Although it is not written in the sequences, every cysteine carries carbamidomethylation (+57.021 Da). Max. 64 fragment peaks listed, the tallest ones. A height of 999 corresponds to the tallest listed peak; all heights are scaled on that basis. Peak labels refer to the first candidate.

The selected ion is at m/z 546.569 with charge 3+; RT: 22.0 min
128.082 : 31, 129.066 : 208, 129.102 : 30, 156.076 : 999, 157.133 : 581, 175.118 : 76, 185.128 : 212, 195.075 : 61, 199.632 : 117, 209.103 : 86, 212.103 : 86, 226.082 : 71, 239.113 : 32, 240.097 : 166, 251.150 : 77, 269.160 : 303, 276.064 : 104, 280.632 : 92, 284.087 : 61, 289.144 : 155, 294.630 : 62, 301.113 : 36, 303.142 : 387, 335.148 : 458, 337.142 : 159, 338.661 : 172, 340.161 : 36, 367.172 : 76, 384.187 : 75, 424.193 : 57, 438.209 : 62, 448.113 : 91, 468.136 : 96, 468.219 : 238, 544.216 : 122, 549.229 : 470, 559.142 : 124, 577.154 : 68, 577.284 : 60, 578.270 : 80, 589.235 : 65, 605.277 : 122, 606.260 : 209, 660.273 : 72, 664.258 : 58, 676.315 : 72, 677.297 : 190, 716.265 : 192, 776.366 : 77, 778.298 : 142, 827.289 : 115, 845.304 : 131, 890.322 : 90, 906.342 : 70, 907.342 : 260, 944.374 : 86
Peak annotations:
y1	156.076
y2	269.160
y3	384.187
y4	544.216
y6	716.265
y7	845.304
y8	944.374
y2-H2O	251.150
y7-H2O	827.289
b2-H2O	239.113
b2-NH3	240.097
b3-H2O	340.161
b4-H2O	468.219
b5-H2O	605.277
b5-NH3	606.260
b5-H2O^2	303.142
b6-H2O	676.315
b6-NH3	677.297
b6-H2O^2	338.661
b7-NH3	776.366
int(HA)	209.103
int(DC)	276.064
int(TQH)	367.172
int(TQHA)	438.209
int(GDCD)	448.113
Proposed sequence: QQTQHAVEGDCDIH
P(correct): 99%
Modified residues: only the fixed ones | Chemical formula: C65H100N22O26S | Calculated monoisotopic mass: 1636.6900 Da | Intensity explained: 50% | Bonds covered: 7 of 13 | Observed mass: 1636.685 Da | Termini: one end was not made by the enzyme | Order taken from the database: Q1-A6, G9-D10

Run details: Taxon: Bos taurus. Protease used: trypsin. What were the spectra measured on? Q Exactive.